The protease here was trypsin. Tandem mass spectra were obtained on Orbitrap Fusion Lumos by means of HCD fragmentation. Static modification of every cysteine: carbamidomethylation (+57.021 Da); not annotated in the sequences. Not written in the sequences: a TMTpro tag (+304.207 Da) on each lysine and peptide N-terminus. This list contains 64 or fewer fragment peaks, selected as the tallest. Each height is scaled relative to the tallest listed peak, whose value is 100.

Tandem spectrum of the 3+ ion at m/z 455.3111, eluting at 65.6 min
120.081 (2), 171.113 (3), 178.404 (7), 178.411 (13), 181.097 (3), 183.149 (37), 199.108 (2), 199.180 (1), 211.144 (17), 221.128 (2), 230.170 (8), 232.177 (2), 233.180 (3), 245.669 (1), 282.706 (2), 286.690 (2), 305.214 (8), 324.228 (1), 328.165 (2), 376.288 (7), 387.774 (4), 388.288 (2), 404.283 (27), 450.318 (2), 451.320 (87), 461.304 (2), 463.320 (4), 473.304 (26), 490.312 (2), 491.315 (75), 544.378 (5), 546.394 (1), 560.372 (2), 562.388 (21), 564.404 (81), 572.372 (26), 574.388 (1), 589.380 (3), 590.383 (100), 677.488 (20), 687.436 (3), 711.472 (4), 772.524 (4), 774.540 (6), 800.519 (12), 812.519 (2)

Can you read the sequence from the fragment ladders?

Precursor record: m/z 455.3111 | charge 3+ | neutral mass 1362.911 Da.

With water plus a proton (19.018) as the starting point, the y ladder from the C-terminus reads:
y1 451.320: +432.302 = K(+304.21)
y2 564.404: +113.084 = L/I
y3 677.488: +113.084 = L/I
y4 774.540: +97.052 = P
The gap from the last y ion to the whole peptide (MH+) is 589.38, which corresponds to an unresolved gap

The b ladder begins at 1.007 (a proton) and is read from the N-terminus:
b1 404.283: +403.276 = V with the terminal +304.21
b2 491.315: +87.032 = S
b3 590.383: +99.068 = V
b4 687.436: +97.053 = P
b5 800.519: +113.083 = L/I
Between the last b ion and the whole peptide (MH+ - H2O): 545.39 = possibly K(+304.21) + L/I (order not shown)

The assignment is VSVPLLK, and calculation gives its mass as 1362.910 Da. The mass differences alone cannot distinguish L from I.

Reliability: 0.99
Ion assignments: y1+ (451.320); y2+ (564.404); y2++ (282.706); y3+ (677.488); y4+ (774.540); y4++ (387.774); b1+ (404.283); b2+ (491.315); b3+ (590.383); b4+ (687.436); b5+ (800.519); y2-H2O+ (546.394); b2-H2O+ (473.304); b3-H2O+ (572.372); a1+ (376.288); a2+ (463.320); a3+ (562.388); a5+ (772.524); internal-PL-CO (183.149); internal-PL (211.144); internal-PLL (324.228); intact tag (305.214)